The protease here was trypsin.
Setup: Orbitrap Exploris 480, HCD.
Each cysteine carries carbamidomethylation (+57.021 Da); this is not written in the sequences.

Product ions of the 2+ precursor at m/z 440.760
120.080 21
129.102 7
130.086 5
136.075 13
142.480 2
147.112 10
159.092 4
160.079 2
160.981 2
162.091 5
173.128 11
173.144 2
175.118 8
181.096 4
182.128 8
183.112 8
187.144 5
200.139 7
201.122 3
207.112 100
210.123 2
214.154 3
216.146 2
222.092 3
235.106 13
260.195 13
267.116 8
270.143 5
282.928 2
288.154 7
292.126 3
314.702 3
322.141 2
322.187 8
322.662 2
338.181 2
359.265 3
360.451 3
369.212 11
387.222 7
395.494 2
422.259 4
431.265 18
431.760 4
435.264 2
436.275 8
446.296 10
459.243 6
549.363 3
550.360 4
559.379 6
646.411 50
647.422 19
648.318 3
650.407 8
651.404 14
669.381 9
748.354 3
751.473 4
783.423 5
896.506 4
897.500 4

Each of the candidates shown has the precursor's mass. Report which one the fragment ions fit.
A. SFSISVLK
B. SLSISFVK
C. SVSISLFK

A = SFSISVLK. Match counts for b and y ions: 8 for A, 3 for B and 2 for C.

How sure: 99%
What each peak is:
Imm-F 120.08
y1-H2O 129.10
y1-NH3 130.09
y1 147.11
int(SI-CO) 173.13
int(SI-H2O) 183.11
int(SI) 201.12
a2 207.11
b2 235.11
y2 260.20
int(SIS-H2O) 270.14
int(SIS) 288.15
y6-H2O^2 314.70
b3 322.14
y3 359.27
int(SISV) 387.22
y4 446.30
y5 559.38
y6 646.41